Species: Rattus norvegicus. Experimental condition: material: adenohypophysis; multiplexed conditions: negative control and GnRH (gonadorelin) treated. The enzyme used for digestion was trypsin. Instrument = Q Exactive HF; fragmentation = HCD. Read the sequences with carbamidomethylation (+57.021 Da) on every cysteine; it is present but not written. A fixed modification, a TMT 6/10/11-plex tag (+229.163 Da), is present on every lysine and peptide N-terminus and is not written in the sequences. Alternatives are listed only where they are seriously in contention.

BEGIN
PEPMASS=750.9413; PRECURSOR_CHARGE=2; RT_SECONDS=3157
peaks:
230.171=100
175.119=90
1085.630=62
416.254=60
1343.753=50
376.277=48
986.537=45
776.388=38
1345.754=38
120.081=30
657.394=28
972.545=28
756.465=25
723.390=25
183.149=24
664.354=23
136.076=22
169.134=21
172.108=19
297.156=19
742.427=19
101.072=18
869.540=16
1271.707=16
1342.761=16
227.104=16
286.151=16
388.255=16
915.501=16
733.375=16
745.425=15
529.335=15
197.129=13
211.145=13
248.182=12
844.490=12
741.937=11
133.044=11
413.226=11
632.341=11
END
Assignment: WLQVLSELQR
Match probability: 99%
Mods: only the fixed ones; Formula: C66[13C]4H114N17[15N]O18; Mass error: +1.2 ppm; Bonds covered: 7 of 9; Species: Rattus norvegicus
Identified fragments: {"intact tag": 230.171, "y1+": 175.119, "b7+": 1085.630, "b1+": 416.254, "b3+": 657.394, "y8+": 972.545, "b4+": 756.465, "precursor-NH3++": 742.427, "imm Q": 101.072, "b5+": 869.540, "y2-NH3+": 286.151, "a1+": 388.255, "y6+": 745.425, "b2+": 529.335, "y7+": 844.490, "precursor-H2O++": 741.937, "y5+": 632.341}